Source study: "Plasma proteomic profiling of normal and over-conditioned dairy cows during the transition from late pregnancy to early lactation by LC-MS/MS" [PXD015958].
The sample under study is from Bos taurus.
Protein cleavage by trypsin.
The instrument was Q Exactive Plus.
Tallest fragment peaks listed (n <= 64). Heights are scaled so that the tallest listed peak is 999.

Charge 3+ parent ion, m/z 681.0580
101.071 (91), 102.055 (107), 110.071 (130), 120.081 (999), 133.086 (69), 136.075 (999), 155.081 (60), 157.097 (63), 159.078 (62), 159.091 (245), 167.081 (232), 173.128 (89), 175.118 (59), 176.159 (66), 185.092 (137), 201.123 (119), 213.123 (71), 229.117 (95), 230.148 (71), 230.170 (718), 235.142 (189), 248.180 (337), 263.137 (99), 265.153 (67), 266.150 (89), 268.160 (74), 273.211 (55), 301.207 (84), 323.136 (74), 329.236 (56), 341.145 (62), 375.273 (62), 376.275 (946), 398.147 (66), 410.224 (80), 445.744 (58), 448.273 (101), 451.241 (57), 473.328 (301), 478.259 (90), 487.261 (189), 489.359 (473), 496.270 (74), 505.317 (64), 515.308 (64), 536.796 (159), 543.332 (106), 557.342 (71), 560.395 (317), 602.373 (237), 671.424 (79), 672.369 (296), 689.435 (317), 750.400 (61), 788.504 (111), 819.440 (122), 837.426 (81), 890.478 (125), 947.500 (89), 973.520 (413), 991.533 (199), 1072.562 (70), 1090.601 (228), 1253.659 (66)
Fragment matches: {"y1": 376.275, "y2": 489.359, "y3": 560.395, "y4": 689.435, "y5": 788.504, "b1": 329.236, "b2": 557.342, "b3": 672.369, "b4": 819.440, "b4++": 410.224, "b5": 890.478, "b5++": 445.744, "b6": 991.533, "b6++": 496.270, "b7": 1090.601, "b8": 1253.659, "y4-H2O": 671.424, "b6-H2O": 973.520, "b6-H2O++": 487.261, "b7-H2O++": 536.796, "internal TV-CO": 173.128, "internal TV": 201.123, "internal VE": 229.117, "internal VY-CO": 235.142, "internal VY": 263.137, "imm E": 102.055, "imm F": 120.081, "imm Y": 136.075, "tag ion": 230.170}
Matches:
* [+229.1629]-VK[+100.0160]DFATVYVEAIK[+229.1629]	good
Modified residues: a TMT 6/10/11-plex tag on the N-terminus, succinylation on K2 and a TMT 6/10/11-plex tag on K13 | Molecular formula: C90[13C]8H155N17[15N]2O27 | Theoretical neutral mass: 2040.1549 Da | Backbone bonds with an ion: 12 of 12 | Protein match: Apolipoprotein A-I (APOA1, P15497) | Position in protein: 34-46 | Protein's organism: Bos taurus | Observed mass: 2040.152 Da